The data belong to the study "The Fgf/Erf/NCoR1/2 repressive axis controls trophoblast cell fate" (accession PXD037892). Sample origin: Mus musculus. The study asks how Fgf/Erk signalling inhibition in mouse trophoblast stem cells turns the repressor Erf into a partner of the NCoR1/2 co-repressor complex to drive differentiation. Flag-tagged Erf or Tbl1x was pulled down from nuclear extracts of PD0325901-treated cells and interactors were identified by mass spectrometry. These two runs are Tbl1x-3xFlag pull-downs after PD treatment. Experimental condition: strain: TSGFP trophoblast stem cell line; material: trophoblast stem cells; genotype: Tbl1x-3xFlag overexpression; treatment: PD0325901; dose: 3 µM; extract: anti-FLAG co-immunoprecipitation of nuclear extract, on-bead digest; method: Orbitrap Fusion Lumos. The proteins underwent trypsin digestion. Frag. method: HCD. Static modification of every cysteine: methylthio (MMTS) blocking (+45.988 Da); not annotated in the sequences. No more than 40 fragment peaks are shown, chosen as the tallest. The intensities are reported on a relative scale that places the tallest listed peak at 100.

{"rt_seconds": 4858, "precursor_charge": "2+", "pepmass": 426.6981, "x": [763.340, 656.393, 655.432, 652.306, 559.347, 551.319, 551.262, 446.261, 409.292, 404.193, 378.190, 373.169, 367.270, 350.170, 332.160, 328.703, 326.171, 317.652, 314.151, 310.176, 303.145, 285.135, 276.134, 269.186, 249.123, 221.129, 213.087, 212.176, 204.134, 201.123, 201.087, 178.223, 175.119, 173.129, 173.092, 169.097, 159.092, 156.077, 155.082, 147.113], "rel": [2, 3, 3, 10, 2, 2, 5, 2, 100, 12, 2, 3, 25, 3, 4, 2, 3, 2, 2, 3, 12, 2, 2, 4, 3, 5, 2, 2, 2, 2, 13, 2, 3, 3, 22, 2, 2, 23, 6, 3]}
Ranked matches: {"AETFTFH": "99%"}
Modified residues: none | Chemical formula: C40H53N9O12 | Mass error: +0.3 ppm | Matched intensity: 37% | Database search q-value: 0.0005 | Neutral mass: 851.382 Da | Peptide ends: one end was not made by the enzyme
Annotated peaks: 156.077 y1, 173.092 a2, 201.087 b2, 276.134 y4^2+, 285.135 y2-H2O, 303.145 y2, 317.652 y5-H2O^2+, 332.160 int TFT-H2O, 350.170 int TFT, 404.193 y3, 551.262 y4, 652.306 y5, 763.340 y6-H2O